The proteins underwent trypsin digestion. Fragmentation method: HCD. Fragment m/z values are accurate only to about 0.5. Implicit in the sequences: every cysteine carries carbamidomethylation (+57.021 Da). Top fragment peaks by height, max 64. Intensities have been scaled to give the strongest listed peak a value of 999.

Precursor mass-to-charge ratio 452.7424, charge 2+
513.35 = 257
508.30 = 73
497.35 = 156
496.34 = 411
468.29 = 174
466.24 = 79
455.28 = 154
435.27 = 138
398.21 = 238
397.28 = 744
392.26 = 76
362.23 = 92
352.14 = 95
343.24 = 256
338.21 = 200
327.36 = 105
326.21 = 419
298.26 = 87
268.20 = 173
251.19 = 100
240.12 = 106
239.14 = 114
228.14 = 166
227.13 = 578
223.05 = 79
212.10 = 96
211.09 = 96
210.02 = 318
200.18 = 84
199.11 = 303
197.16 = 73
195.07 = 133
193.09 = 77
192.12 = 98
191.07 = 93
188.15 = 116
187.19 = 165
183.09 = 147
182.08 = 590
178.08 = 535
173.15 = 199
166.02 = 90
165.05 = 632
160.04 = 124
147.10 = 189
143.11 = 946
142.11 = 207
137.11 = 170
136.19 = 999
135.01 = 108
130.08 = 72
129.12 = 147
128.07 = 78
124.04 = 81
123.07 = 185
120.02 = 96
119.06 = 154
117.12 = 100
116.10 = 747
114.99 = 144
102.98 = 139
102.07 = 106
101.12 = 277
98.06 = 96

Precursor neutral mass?
903.470 Da, calculated as (m/z − 1.00728) × 2.

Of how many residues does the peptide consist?
8 residues.

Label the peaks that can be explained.
imm. Y at 136.19, a(2) at 143.11, b(4) at 397.28, y(1) at 182.08, b(5) at 496.34, b(4) M+1 at 398.21, b(3) at 268.20, b(5) M+1 at 497.35, y(3)-NH3 at 392.26, y(4) at 508.30

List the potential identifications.
GIPEVQVY - fairly high

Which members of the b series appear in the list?
b3, b4 and b5.

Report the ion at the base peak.
The signal at m/z 136.19 corresponds to imm. Y, namely the immonium ion of tyrosine.

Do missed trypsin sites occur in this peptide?
None.